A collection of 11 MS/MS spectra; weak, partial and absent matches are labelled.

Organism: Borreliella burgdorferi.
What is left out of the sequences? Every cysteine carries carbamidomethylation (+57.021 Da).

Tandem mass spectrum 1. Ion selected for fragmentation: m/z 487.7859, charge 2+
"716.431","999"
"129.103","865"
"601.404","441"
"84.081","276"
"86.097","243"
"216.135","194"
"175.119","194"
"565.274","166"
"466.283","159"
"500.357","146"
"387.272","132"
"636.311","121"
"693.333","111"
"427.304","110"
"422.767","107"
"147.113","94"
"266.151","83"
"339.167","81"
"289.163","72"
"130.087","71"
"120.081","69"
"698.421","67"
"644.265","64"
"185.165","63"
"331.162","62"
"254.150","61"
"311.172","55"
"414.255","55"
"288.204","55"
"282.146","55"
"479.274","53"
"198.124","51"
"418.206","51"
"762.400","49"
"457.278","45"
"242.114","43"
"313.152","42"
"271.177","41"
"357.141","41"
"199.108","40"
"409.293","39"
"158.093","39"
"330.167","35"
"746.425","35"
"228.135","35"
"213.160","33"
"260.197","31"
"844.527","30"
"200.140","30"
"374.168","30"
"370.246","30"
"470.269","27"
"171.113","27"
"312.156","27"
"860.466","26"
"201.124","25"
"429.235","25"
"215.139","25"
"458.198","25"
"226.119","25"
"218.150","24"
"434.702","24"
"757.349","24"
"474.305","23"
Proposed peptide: (+42.01)-SKDTIVLR with an M+1 precursor
Conf.: good
Also possible: none
Molecular formula: C42H76N12O14
Cleavages seen: 7 of 7
Precursor neutral mass: 973.557 Da (M+1 peak)
Peak labels: 84.081 is Imm-K-NH3 | 86.097 is Imm-L/I | 158.093 is y1-NH3 | 175.119 is y1 | 185.165 is internal-IV-CO | 213.160 is internal-IV | 215.139 is internal-TI | 271.177 is y2-NH3 | 288.204 is y2 | 312.156 is internal-DTI-H2O | 330.167 is internal-DTI | 370.246 is y3-NH3 | 387.272 is y3 | 414.255 is y7-NH3²⁺ | 422.767 is y7²⁺ | 429.235 is internal-DTIV | 500.357 is y4 | 601.404 is y5 | 698.421 is y6-H2O | 716.431 is y6 | 844.527 is y7

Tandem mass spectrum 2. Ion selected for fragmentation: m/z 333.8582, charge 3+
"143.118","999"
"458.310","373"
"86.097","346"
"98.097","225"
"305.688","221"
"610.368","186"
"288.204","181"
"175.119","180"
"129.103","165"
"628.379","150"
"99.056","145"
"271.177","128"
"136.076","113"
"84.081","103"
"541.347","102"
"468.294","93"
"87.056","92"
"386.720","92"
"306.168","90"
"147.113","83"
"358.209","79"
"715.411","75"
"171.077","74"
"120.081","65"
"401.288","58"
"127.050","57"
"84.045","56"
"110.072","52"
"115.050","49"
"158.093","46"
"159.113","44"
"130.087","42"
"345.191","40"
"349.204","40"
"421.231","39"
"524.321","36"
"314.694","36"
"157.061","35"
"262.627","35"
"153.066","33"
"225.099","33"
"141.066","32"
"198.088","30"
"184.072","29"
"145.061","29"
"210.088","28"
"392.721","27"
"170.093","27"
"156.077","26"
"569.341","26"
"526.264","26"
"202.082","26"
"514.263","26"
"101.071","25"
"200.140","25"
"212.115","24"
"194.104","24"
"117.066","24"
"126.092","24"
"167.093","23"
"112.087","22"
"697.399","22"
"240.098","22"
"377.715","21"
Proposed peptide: (+42.01)-KNNAEILR
Conf.: firm
Also possible: none
Molecular formula: C42H74N14O14
Mass error: +1.9 ppm
Cleavages seen: 4 of 7
Precursor neutral mass: 998.553 Da
Peak labels: 84.045 is Imm-E-H2O | 84.081 is Imm-K-NH3 | 86.097 is Imm-L/I | 87.056 is Imm-N | 112.087 is Imm-R-NH3 | 143.118 is a1 | 158.093 is y1-NH3 | 175.119 is y1 | 271.177 is y2-NH3 | 288.204 is y2 | 349.204 is y6-H2O²⁺ | 358.209 is y6²⁺ | 401.288 is y3 | 697.399 is y6-H2O | 715.411 is y6

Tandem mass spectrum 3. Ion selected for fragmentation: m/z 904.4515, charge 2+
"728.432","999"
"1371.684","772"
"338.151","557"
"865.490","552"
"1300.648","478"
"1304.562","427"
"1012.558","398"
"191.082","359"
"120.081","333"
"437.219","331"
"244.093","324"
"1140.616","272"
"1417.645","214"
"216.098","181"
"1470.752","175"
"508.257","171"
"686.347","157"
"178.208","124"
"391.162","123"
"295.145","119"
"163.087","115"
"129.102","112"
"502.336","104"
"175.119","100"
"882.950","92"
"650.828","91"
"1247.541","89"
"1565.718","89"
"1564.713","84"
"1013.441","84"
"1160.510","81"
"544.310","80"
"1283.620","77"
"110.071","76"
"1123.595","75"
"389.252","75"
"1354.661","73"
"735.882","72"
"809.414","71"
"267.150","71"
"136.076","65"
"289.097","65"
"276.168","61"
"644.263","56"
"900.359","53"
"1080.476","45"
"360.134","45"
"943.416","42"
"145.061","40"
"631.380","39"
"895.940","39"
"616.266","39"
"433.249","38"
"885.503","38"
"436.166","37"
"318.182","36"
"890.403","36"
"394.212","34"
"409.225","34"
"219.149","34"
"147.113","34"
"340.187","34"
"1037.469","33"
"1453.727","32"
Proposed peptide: (+42.01)-FFVACQFHPELITR with an M+1 precursor
Conf.: firm
Also possible: none
Molecular formula: C85H123N21O21S
Cleavages seen: 13 of 13
Precursor neutral mass: 1806.888 Da (M+1 peak)
Peak labels: 110.071 is Imm-H | 120.081 is Imm-F | 175.119 is y1 | 276.168 is y2 | 289.097 is internal-CQ | 318.182 is internal-FVA | 340.187 is internal-PEL | 360.134 is internal-ACQ | 389.252 is y3 | 433.249 is y7²⁺ | 436.166 is internal-CQF | 502.336 is y4 | 631.380 is y5 | 650.828 is y10²⁺ | 686.347 is y11²⁺ | 728.432 is y6 | 735.882 is y12²⁺ | 809.414 is y13²⁺ | 865.490 is y7 | 1012.558 is y8 | 1123.595 is y9-NH3 | 1140.616 is y9 | 1283.620 is y10-NH3 | 1300.648 is y10 | 1354.661 is y11-NH3 | 1371.684 is y11 | 1453.727 is y12-NH3 | 1470.752 is y12

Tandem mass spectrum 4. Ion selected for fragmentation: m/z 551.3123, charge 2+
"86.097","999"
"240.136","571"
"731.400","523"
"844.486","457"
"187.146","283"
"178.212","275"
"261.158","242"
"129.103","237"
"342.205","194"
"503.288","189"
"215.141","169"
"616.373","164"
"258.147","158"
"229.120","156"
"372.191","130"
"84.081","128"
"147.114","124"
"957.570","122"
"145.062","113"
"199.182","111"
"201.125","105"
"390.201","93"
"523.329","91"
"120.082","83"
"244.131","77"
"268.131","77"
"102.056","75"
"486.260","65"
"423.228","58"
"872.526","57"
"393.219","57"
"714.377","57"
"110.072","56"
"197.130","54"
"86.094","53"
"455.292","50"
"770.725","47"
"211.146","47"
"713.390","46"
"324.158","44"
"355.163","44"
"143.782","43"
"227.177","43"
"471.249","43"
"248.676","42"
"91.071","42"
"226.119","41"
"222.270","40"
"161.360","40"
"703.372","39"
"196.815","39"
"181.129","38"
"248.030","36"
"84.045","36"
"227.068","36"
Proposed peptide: (+42.01)-TLIDILENK with an M+1 precursor
Conf.: firm
Also possible: none
Molecular formula: C49H85N11O17
Cleavages seen: 8 of 8
Precursor neutral mass: 1100.610 Da (M+1 peak)
Peak labels: 84.045 is Imm-E-H2O | 84.081 is Imm-K-NH3 | 86.097 is Imm-L/I | 102.056 is Imm-E | 129.103 is y1-H2O | 147.114 is y1 | 199.182 is internal-LI-CO | 201.125 is internal-ID-CO | 227.177 is internal-LI | 229.120 is internal-ID | 244.131 is y2-NH3 | 261.158 is y2 | 342.205 is internal-LID | 372.191 is y3-H2O | 390.201 is y3 | 455.292 is internal-LIDI | 471.249 is internal-DILE | 486.260 is y4-NH3 | 503.288 is y4 | 616.373 is y5 | 713.390 is y6-H2O | 714.377 is y6-NH3 | 731.400 is y6 | 844.486 is y7 | 957.570 is y8

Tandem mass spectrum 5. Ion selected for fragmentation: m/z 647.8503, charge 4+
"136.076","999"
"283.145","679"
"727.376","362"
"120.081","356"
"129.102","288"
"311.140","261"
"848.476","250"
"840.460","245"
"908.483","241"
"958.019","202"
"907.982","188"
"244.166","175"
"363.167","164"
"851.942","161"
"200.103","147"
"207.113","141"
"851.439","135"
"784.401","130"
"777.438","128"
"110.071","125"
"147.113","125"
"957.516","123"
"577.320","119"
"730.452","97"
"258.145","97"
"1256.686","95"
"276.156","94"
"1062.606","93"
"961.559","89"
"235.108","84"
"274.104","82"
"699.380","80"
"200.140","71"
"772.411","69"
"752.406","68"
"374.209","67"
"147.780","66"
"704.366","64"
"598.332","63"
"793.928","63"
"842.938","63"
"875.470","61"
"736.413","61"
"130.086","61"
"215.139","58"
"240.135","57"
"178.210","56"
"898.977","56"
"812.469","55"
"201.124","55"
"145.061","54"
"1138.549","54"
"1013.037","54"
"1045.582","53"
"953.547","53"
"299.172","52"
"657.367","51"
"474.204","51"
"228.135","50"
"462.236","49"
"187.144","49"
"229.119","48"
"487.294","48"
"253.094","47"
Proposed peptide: unassigned
Precursor neutral mass: 2587.372 Da

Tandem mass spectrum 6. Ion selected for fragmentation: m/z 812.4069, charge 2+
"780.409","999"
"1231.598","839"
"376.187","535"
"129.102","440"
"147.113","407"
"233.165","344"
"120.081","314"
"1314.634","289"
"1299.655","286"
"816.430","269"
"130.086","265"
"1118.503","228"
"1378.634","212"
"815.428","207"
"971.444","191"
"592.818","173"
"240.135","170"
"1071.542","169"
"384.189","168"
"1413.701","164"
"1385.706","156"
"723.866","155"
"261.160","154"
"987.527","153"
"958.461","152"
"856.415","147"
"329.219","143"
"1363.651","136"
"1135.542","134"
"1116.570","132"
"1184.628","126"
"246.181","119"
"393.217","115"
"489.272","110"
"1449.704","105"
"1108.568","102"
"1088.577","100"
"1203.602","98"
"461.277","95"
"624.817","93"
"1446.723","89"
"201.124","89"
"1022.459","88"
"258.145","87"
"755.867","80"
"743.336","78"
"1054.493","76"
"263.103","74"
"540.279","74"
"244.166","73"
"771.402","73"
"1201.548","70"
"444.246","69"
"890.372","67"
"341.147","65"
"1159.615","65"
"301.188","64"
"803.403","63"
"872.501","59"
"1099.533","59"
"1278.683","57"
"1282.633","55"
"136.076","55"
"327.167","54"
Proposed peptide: IFDILNRDEDM(+15.99)VK
Conf.: firm
Also possible: none
Molecular formula: C70H114N18O24S
Mass error: +1.1 ppm
Cleavages seen: 11 of 12
Precursor neutral mass: 1622.799 Da
Peak labels: 120.081 is Imm-F | 129.102 is y1-H2O | 130.086 is y1-NH3 | 147.113 is y1 | 233.165 is a2 | 246.181 is y2 | 261.160 is b2 | 263.103 is internal-FD | 329.219 is y3-CH4SO | 376.187 is b3 | 393.217 is y3 | 444.246 is y4-CH4SO | 461.277 is a4 | 489.272 is b4 | 592.818 is y10-CH4SO²⁺ | 624.817 is y10²⁺ | 723.866 is y12-CH4SO²⁺ | 755.867 is y12²⁺ | 780.409 is prec-CH4SO²⁺ | 803.403 is prec-H2O²⁺ | 872.501 is b7 | 958.461 is y8-CH4SO | 987.527 is b8 | 1022.459 is y8 | 1071.542 is y9-CH4SO | 1088.577 is a9 | 1116.570 is b9 | 1135.542 is y9 | 1184.628 is y10-CH4SO | 1203.602 is a10 | 1231.598 is b10 | 1299.655 is y11-CH4SO | 1314.634 is b11-CH4SO | 1363.651 is y11 | 1378.634 is b11 | 1413.701 is b12-CH4SO | 1446.723 is y12-CH4SO

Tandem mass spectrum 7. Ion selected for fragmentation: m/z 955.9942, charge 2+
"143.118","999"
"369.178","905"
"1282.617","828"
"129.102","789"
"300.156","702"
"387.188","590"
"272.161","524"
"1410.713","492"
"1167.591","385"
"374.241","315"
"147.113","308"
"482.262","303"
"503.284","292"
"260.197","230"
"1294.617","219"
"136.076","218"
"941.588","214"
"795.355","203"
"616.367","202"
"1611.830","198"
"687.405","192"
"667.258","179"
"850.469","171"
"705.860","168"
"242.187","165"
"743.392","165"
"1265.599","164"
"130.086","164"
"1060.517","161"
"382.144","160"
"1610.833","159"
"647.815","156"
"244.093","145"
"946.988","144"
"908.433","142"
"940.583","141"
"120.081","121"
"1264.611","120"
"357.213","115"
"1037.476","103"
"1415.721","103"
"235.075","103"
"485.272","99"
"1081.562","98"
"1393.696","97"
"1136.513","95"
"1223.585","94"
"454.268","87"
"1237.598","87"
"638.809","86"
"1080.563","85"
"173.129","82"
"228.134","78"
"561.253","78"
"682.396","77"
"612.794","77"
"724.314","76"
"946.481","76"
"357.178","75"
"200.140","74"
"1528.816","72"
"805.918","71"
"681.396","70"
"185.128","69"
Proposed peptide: unidentified
Precursor neutral mass: 1909.974 Da

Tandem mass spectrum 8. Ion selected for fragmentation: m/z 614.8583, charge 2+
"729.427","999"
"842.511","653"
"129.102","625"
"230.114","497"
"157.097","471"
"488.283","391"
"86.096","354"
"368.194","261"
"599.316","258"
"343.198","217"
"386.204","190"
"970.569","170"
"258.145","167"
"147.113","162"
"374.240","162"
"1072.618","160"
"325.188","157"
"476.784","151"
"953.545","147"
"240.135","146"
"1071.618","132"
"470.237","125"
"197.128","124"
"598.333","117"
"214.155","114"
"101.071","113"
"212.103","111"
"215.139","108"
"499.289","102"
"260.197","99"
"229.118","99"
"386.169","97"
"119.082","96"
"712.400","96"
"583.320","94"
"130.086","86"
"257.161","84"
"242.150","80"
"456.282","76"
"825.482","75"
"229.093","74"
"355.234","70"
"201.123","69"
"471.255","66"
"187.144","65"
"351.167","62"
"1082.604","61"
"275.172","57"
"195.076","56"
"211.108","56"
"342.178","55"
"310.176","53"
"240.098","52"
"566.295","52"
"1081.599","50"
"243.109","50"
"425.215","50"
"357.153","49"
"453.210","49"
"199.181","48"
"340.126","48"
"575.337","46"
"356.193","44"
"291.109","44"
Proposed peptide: (+42.01)-LTQLLQNNLK with an M+2 precursor
Conf.: fair
Also possible: (+42.01)-LTQ(+0.98)LLQNNLK with an M+1 precursor (speculative)
A deamidated peptide is hard to tell from a heavier isotope of the unmodified one.
Precursor neutral mass: 1227.702 Da (M+2 peak)
Peak labels for the first candidate: 86.096 is Imm-L/I | 101.071 is Imm-Q | 129.102 is y1-H2O | 130.086 is y1-NH3 | 147.113 is y1 | 212.103 is internal-TQ-H2O | 214.155 is internal-QL-CO | 229.093 is internal-NN | 230.114 is internal-TQ | 242.150 is internal-QL | 243.109 is internal-QN | 260.197 is y2 | 325.188 is internal-TQL-H2O | 342.178 is internal-NNL | 343.198 is internal-TQL | 355.234 is internal-QLL | 356.193 is internal-LQN | 357.153 is internal-QNN | 374.240 is y3 | 456.282 is internal-TQLL | 470.237 is internal-LQNN | 471.255 is y4-NH3 | 488.283 is y4 | 599.316 is y5-NH3 | 712.400 is y6-NH3 | 729.427 is y6 | 825.482 is y7-NH3 | 842.511 is y7 | 953.545 is y8-NH3 | 970.569 is y8 | 1071.618 is y9 | 1072.618 is y9 iso1

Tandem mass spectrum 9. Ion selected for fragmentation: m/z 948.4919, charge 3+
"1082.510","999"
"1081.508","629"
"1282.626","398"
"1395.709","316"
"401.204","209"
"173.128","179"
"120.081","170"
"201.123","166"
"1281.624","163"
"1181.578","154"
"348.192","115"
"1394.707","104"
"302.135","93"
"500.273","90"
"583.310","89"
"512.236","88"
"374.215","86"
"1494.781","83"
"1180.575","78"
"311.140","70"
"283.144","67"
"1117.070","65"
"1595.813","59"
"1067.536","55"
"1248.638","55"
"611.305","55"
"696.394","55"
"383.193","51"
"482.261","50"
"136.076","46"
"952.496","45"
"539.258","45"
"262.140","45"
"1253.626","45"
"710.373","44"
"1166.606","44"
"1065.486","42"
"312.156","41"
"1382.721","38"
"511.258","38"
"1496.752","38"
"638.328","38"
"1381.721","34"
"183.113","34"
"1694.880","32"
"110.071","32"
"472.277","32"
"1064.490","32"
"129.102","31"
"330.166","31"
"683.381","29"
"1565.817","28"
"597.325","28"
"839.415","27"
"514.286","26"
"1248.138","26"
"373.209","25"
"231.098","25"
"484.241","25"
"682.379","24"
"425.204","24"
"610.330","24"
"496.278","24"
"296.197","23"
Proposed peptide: SLFYVVTNSHVVDKATELEVVSYDK with an M+1 precursor
Conf.: good
Also possible: none
Molecular formula: C129H200N30O42
Cleavages seen: 17 of 24
Precursor neutral mass: 2842.454 Da (M+1 peak)
Peak labels: 110.071 is Imm-H | 120.081 is Imm-F | 129.102 is y1-H2O | 136.076 is Imm-Y | 173.128 is a2 | 183.113 is b2-H2O | 201.123 is b2 | 231.098 is internal-TE | 262.140 is y2 | 283.144 is internal-FY-CO | 302.135 is internal-ATE | 311.140 is internal-FY | 348.192 is b3 | 425.204 is y3 | 511.258 is b4 | 512.236 is y4 | 610.330 is b5 | 611.305 is y5 | 710.373 is y6 | 839.415 is y7 | 952.496 is y8 | 1067.536 is y19²⁺ | 1117.070 is y20²⁺ | 1166.606 is y21²⁺ | 1248.138 is y22²⁺ | 1248.638 is y22²⁺ iso1 | 1253.626 is y11 | 1381.721 is y12 | 1382.721 is y12 iso1 | 1496.752 is y13 | 1595.813 is y14 | 1694.880 is y15

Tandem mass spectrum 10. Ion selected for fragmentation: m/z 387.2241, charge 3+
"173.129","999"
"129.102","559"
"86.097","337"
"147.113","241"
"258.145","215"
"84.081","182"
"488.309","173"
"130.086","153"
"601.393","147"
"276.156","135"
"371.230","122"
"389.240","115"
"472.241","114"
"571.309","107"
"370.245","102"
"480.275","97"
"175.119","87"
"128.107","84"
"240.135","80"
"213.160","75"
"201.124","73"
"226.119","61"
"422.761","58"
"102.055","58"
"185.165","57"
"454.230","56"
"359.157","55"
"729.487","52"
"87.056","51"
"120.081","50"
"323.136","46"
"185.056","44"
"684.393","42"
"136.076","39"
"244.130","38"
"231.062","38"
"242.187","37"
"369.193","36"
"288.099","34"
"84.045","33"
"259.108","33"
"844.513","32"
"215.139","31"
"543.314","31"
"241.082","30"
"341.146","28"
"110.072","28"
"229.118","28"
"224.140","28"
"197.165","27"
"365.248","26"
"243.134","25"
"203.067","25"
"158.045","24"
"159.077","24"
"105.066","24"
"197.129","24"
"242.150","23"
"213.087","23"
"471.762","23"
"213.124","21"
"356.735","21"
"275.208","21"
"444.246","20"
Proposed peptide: SIN(+0.98)DKIVIEK
Conf.: firm
Also possible: none
Molecular formula: C51H90N12O18
Mass error: +0.7 ppm
Cleavages seen: 8 of 9
Precursor neutral mass: 1158.650 Da
Peak labels: 84.045 is Imm-E-H2O | 84.081 is Imm-K-NH3 | 86.097 is Imm-L/I | 102.055 is Imm-E | 129.102 is y1-H2O | 130.086 is y1-NH3 | 147.113 is y1 | 173.129 is a2 | 185.165 is internal-IV-CO | 201.124 is b2 | 203.067 is internal-N(+0.98)D-CO | 213.160 is internal-IV | 215.139 is internal-IE-CO | 229.118 is internal-IN(+0.98) | 231.062 is internal-N(+0.98)D | 242.187 is internal-KI | 243.134 is internal-IE | 244.130 is internal-DK | 258.145 is y2-H2O | 276.156 is y2 | 356.735 is y6-NH3²⁺ | 359.157 is internal-N(+0.98)DK | 365.248 is y6²⁺ | 371.230 is y3-H2O | 389.240 is y3 | 422.761 is y7²⁺ | 471.762 is y8-NH3²⁺ | 472.241 is internal-IN(+0.98)DK | 480.275 is y8²⁺ | 488.309 is y4 | 601.393 is y5 | 729.487 is y6 | 844.513 is y7

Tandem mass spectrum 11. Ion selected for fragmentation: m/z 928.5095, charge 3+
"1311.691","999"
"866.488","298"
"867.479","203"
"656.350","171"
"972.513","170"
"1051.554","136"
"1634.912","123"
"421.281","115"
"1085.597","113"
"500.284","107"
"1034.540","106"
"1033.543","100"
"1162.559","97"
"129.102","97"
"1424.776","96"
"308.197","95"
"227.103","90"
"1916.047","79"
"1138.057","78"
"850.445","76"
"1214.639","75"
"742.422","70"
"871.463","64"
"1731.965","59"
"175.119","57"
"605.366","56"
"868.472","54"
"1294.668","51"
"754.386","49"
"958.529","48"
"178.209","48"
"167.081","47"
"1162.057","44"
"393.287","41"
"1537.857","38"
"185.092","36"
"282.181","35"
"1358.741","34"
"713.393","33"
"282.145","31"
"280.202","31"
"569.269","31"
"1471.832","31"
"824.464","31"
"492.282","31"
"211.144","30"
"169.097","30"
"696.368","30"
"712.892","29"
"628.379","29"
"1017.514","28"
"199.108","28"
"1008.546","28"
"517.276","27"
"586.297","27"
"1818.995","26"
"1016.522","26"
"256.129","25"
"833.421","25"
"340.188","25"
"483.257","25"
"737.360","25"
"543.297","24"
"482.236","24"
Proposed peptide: not identified
Precursor neutral mass: 2782.507 Da